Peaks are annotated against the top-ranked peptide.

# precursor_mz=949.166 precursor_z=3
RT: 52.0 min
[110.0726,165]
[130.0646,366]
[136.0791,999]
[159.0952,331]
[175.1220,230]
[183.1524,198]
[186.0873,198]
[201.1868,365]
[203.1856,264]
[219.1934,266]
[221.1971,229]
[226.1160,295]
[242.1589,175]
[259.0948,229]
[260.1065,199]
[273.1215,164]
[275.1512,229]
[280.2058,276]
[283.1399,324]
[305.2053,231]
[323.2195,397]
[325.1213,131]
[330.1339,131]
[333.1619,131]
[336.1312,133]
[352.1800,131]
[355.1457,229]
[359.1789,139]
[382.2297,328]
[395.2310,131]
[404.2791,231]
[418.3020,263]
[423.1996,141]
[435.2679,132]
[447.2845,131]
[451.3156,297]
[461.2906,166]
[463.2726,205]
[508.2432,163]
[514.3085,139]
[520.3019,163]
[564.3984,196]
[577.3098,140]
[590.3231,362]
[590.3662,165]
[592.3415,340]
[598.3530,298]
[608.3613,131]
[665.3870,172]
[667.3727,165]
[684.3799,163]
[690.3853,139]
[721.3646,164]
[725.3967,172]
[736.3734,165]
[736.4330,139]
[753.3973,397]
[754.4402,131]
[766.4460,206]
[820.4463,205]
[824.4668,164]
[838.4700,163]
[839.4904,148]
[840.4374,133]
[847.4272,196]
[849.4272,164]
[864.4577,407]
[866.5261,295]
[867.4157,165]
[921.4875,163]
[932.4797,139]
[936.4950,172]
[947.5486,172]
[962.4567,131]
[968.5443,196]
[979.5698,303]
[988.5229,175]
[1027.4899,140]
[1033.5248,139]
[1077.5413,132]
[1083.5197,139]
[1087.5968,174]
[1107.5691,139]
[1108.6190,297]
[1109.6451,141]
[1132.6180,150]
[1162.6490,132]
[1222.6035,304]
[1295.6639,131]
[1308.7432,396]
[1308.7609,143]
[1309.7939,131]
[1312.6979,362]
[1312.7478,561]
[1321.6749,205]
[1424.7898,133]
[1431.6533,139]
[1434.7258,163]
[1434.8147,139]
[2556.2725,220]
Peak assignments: 175.12 y1, 988.52 y9, 1087.60 y10, 1312.70 y13, 864.46 b6, 921.49 b7, 1107.57 b8, 1222.60 b9, 1321.67 b10, 1434.73 b11, 1295.66 y13-NH3, 754.44 y15-NH3(2+), 847.43 b6-NH3
Ranking: {"[+304.2054]-SSLGSQGWDVLVPGAVSGTLVQVER": "good, 90%"}
Mods: an iTRAQ 8-plex tag on the N-terminus
Intensity explained: 13%
Bonds covered: 10 of 24
Observed mass: 2844.476 Da
Order not shown by the fragments: S1-Q6, P13-A15, S17-E24

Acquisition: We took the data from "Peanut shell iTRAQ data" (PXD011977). Species: Arachis hypogaea. Recorded for this sample: run type: fraction series; material: shell; extract: high-pH reversed-phase peptide fraction; itraq channels: mixed treatment conditions. Digestion of the proteins employed trypsin. The mass spectrometer used for acquisition was TripleTOF 5600.